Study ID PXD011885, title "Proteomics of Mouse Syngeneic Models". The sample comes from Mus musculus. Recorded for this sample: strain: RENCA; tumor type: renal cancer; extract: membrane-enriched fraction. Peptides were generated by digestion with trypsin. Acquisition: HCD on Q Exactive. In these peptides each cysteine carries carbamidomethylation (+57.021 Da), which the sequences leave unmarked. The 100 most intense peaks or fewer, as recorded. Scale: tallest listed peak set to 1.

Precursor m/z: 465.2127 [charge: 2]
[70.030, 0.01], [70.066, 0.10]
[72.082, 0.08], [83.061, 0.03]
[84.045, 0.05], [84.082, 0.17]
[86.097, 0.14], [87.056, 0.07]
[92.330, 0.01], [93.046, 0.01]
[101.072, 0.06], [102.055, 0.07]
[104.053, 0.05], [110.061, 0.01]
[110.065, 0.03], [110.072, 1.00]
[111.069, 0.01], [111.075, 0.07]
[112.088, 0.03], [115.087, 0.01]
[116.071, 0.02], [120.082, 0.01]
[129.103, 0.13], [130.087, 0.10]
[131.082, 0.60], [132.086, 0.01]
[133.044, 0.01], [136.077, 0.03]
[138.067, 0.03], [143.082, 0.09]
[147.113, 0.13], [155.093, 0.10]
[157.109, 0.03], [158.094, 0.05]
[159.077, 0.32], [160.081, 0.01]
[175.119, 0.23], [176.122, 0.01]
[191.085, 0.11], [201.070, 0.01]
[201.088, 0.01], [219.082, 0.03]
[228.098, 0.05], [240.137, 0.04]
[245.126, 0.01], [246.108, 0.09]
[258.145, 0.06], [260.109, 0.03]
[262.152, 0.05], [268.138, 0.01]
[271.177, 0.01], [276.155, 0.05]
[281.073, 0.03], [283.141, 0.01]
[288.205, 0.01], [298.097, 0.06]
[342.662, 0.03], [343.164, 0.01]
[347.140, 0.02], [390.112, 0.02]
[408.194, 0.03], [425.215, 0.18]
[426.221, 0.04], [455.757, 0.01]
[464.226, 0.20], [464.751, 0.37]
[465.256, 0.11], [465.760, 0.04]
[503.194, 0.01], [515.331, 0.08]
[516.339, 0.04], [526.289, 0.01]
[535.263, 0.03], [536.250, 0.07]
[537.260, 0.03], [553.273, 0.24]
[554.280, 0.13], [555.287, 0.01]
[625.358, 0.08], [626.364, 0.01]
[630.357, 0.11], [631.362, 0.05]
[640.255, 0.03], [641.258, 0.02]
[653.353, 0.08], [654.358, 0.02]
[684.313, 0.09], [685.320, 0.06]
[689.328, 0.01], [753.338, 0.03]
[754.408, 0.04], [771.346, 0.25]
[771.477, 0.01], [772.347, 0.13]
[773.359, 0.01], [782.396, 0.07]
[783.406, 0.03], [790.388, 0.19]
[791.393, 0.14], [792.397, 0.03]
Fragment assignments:
imm Q-NH3	84.045
imm Q	101.072
imm M	104.053
imm R-NH3	112.088
a2	131.082
a2 isotope	132.086
imm Y	136.077
y1-H2O	157.109
y1-NH3	158.094
b2	159.077
b2 isotope	160.081
y1	175.119
y1 isotope	176.122
b3-H2O	228.098
y2-NH3	245.126
b3	246.108
y2	262.152
y4-H2O²⁺	268.138
y5²⁺	342.662
y5²⁺ isotope	343.164
internal SMQ	347.140
y3	425.215
y3 isotope	426.221
y4-H2O	535.263
y4-NH3	536.250
y4	553.273
y4 isotope	554.280
y4 2nd isotope	555.287
y5	684.313
y5 isotope	685.320
y6-H2O	753.338
y6	771.346
y6 isotope	772.347
Top hit: SASMQYSR 99%
Calculated mass: 928.4073 Da | Bond coverage: 6 of 7 | Source protein: ADP-ribosyl cyclase/cyclic ADP-ribose hydrolase 2 (Bst1, Q64277) | Location: 167-174 | Order taken from the database: S1-A2